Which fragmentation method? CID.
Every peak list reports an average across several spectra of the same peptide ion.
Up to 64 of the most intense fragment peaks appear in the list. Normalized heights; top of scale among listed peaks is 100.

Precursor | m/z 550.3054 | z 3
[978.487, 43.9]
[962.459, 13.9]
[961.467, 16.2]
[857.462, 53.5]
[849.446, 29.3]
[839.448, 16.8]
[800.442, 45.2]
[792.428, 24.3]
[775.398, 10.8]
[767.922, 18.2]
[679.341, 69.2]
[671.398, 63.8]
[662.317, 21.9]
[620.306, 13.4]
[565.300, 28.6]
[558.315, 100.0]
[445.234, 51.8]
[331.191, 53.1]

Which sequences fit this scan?
NSLHLNLGELLNPSK, very strong, 99%

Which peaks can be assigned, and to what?
y3 331.19, y4 445.23, y5 558.32, b5 565.30, b6-NH3 662.32, y6 671.40, b6 679.34, y14++ 767.92, b7-NH3 775.40, b7 792.43, y7 800.44, y8-H2O 839.45, b8 849.45, y8 857.46, b9-NH3 961.47, b9-NH3 M+1 962.46, b9 978.49